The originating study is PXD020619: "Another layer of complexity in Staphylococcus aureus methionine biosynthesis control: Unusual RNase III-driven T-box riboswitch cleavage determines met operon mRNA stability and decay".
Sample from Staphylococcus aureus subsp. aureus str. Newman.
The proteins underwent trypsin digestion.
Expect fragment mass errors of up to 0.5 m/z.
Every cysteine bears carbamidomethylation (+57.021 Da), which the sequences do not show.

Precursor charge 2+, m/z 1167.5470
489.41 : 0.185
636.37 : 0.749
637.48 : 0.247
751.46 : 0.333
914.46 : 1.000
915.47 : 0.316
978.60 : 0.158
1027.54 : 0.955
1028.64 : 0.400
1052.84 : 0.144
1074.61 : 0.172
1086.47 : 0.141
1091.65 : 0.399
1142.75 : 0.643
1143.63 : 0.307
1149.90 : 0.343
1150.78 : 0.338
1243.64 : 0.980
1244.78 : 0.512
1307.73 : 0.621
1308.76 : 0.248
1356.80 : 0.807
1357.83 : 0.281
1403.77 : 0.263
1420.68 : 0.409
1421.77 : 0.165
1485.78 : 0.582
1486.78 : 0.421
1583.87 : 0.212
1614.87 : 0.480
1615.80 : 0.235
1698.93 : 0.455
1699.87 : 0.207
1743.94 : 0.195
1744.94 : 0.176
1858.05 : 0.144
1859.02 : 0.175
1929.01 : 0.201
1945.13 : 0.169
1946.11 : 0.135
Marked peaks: 489.41 -> y(4) | 636.37 -> y(5) | 751.46 -> y(6) | 914.46 -> y(7) | 1027.54 -> y(8) | 1142.75 -> y(9) | 1243.64 -> y(10) | 1356.80 -> y(11) | 1485.78 -> y(12) | 1614.87 -> y(13) | 1743.94 -> y(14) | 1858.05 -> y(15) | 1929.01 -> y(16) | 1086.47 -> y(18)++ | 978.60 -> b(8) | 1091.65 -> b(9) | 1307.73 -> b(11) | 1420.68 -> b(12) | 1583.87 -> b(13) | 1698.93 -> b(14) | 1945.13 -> b(16) | 1074.61 -> b(9)-NH3 | 1403.77 -> b(12)-NH3 | 637.48 -> y(5) iso1 | 915.47 -> y(7) iso1 | 1028.64 -> y(8) iso1 | 1143.63 -> y(9) iso1 | 1244.78 -> y(10) iso1 | 1308.76 -> b(11) iso1 | 1357.83 -> y(11) iso1 | 1421.77 -> b(12) iso1 | 1486.78 -> y(12) iso1 | 1615.80 -> y(13) iso1 | 1699.87 -> b(14) iso1 | 1744.94 -> y(14) iso1 | 1859.02 -> y(15) iso1 | 1946.11 -> b(16) iso1
First choice: YKNANEEELTDIYDFVQSR [firm, 99%]
Modified residues: none
Molecular formula: C102H152N26O37
Theoretical neutral mass: 2333.0812 Da
Matched intensity: 94%
Bond coverage: 15 of 18
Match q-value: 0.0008
Organism: Staphylococcus aureus
Order not shown by the fragments: K2-N3, Q17-R19